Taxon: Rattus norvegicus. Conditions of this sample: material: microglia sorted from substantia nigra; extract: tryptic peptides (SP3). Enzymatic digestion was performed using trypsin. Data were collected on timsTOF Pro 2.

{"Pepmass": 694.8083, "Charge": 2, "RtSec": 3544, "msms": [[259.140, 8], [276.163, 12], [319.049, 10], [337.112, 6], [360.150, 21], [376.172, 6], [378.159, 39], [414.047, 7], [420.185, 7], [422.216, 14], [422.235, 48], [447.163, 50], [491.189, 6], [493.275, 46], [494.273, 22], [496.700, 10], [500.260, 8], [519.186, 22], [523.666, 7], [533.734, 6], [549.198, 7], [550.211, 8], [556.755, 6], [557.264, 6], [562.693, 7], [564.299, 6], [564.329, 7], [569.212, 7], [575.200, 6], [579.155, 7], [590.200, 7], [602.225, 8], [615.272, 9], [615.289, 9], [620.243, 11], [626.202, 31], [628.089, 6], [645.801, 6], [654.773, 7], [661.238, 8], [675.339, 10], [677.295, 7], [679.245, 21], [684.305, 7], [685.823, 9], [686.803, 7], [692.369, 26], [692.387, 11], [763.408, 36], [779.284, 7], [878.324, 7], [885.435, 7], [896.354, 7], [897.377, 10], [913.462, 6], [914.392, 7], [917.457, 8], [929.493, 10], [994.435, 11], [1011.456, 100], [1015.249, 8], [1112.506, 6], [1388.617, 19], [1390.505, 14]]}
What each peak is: 422.24 y3, 493.28 y4, 692.37 y6, 763.41 y7, 914.39 y8, 1011.46 y9, 1112.51 y10, 556.76 y10²⁺, 378.16 b3, 626.20 b5, 896.35 b8, 675.34 y6-NH3, 897.38 y8-NH3, 994.44 y9-NH3, 360.15 b3-H2O, 679.25 b6-H2O, 878.32 b8-H2O, 1388.62 precursor, 519.19 int(PC[Trioxidation]AQA)
Best candidate: EFTPC[Trioxidation]AQAAFQK (good)
Chemical formula: C60H89N15O21S; Intensity explained: 53%; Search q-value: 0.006